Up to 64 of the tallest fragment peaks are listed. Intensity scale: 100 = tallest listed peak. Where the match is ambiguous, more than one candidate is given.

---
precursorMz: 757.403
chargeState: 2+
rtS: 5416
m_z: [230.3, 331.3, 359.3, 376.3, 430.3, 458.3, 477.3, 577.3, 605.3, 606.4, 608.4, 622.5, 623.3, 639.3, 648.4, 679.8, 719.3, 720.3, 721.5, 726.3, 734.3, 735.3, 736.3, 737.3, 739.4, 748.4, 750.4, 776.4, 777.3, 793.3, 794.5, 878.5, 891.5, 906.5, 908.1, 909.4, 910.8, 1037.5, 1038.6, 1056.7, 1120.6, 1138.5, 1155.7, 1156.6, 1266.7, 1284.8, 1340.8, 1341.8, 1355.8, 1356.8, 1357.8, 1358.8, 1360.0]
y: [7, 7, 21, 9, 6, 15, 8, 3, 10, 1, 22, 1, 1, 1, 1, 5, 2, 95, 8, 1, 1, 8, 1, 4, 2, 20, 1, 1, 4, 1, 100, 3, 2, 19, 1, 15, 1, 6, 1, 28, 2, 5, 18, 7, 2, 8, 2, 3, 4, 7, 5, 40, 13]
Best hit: (+229.16)-EVFDGEMTK(+229.16) (99%)
Modifications: a TMT 6/10/11-plex tag on the N-terminus and a TMT 6/10/11-plex tag on K9 | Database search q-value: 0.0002 | Source protein: Proteasome subunit alpha type (PAPYR_948, A0ABQ8UUW4) | Position in protein: 198-206 | Neutral mass: 1512.791 Da
Ion assignments: 794.5 y5, 720.3 b4, 1056.7 y7, 608.4 y3, 359.3 b1, 748.4 precursor-H2O++, 906.5 b6, 1155.7 y8, 458.3 b2, 909.4 y6, 605.3 b3, 376.3 y1, 721.5 b4 isotope, 477.3 y2, 331.3 a1, 1156.6 y8 isotope, 1037.5 b7, 430.3 a2, 737.3 y4, 878.5 a6, 577.3 a3, 1120.6 b8-H2O, 719.3 y4-H2O, 776.4 y5-H2O, 606.4 b3 isotope

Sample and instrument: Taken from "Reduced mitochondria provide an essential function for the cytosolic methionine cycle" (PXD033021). The biological material was derived from Paratrimastix pyriformis. Recorded for this sample: material: cells; tmt channels: differential centrifugation subcellular fractions (LOPIT). Digestion protease: trypsin. Fragment spectra were generated by CID and measured on Orbitrap Fusion. Fragment m/z values are accurate only to about 0.5.